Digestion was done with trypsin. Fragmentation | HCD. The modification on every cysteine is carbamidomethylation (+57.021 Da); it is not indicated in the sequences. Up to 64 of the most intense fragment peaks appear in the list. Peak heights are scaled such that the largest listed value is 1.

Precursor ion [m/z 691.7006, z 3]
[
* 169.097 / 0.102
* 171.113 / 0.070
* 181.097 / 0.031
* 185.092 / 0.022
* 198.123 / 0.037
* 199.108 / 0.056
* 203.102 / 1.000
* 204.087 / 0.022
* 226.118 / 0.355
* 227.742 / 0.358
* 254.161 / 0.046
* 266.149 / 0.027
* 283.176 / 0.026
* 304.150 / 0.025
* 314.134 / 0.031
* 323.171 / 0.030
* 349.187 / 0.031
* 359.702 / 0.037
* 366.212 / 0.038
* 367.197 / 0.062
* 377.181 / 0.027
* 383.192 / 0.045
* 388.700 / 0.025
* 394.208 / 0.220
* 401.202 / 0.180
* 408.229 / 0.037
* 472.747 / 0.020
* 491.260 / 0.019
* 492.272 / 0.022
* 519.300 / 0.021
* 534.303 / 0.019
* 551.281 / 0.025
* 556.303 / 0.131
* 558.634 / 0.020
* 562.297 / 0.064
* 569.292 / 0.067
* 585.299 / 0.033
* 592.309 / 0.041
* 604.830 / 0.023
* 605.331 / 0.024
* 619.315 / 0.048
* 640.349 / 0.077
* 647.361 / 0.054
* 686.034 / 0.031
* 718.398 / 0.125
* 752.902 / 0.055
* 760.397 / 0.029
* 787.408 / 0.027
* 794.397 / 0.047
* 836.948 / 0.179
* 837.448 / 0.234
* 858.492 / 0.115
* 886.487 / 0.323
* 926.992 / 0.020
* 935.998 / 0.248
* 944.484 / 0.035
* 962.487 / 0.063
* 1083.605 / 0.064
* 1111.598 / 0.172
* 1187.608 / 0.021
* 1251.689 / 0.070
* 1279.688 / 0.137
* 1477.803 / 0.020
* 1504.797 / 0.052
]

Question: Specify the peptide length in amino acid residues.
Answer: Number of residues: 21.

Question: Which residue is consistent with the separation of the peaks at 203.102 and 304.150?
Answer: Spacing 101.048 -> threonine (T), residue mass 101.048.

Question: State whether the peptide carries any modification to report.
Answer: The answer is no.

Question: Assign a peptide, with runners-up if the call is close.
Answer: RPPPAQAPAPQPAPQPAPTPS - 0.99

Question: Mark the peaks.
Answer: 203.102 [y2+] | 226.118 [internal PQ] | 886.487 [b9+] | 935.998 [b19++] | 837.448 [b17++ isotope] | 394.208 [internal PPAQ] | 401.202 [y4+] | 836.948 [b17++] | 1111.598 [b11+] | 1279.688 [b13+] | 556.303 [b11++] | 718.398 [b7+] | 858.492 [a9+] | 169.097 [internal PA] | 640.349 [b13++] | 1251.689 [a13+] | 171.113 [internal PT-CO] | 569.292 [y6+] | 1083.605 [a11+] | 562.297 [internal PPPAQA] | 962.487 [y10+] | 367.197 [internal PAPT] | 199.108 [internal PT] | 752.902 [b15++] | 647.361 [b6+] | 1504.797 [b15+] | 619.315 [internal PQPAPQ] | 794.397 [y8+] | 254.161 [b2+] | 383.192 [y4-H2O+] | 592.309 [internal PQPAPT] | 359.702 [b7++] | 408.229 [b8++] | 198.123 [internal PQ-CO] | 944.484 [y10-H2O+] | 181.097 [internal PT-H2O] | 323.171 [internal PQP] | 266.149 [internal PPA] | 551.281 [y6-H2O+] | 304.150 [y3+] | 605.331 [b12++ isotope] | 604.830 [b12++] | 185.092 [y2-H2O+] | 492.272 [b10++] | 519.300 [b5+] | 1187.608 [y12+] | 926.992 [b19-H2O++] | 491.260 [internal PPPAQ]

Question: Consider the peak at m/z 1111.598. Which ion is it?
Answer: It is b11+ at m/z 1111.598: the first 11 residues (RPPPAQAPAPQ), charge 1+.

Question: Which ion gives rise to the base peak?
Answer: The ion at m/z 203.102 is y2+, corresponding to the last 2 residues (PS), charge 1+.

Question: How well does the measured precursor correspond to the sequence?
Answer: Theory gives m/z 691.7007; the error is then -0.2 ppm.

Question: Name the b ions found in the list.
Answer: b2, b5, b6, b7, b8, b9, b10, b11, b12, b13, b15, b17 and b19.